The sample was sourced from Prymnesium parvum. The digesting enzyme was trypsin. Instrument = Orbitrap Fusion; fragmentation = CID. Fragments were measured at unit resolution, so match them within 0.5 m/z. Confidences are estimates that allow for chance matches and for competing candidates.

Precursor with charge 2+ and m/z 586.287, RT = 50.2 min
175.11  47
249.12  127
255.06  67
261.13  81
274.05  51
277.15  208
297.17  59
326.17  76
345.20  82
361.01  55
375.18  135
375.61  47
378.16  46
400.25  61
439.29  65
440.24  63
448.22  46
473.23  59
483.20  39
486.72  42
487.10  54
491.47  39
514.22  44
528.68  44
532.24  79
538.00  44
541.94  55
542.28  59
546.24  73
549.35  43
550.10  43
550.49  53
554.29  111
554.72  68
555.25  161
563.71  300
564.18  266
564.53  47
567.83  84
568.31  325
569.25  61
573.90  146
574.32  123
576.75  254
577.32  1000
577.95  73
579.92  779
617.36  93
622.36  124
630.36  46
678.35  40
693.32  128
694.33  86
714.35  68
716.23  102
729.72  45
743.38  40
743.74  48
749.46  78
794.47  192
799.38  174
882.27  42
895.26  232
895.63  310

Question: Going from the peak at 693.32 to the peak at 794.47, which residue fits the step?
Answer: Spacing 101.15 -> threonine (T), residue mass 101.05.

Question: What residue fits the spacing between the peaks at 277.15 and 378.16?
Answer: The gap is 101.01, which matches threonine (T), residue mass 101.05.

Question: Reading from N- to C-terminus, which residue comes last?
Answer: R, arginine.

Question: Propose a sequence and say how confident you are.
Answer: FETTANYAVR (confidence 0.99)

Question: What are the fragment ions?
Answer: 577.32 = parent-H2O²⁺ | 895.63 = y8 | 277.15 = b2 | 794.47 = y7 | 799.38 = a7 | 693.32 = y6 | 249.12 = a2 | 622.36 = y5 | 345.20 = y3 | 532.24 = b5-H2O | 175.11 = y1 | 378.16 = b3 | 448.22 = y8²⁺

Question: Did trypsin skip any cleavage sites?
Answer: No site was missed.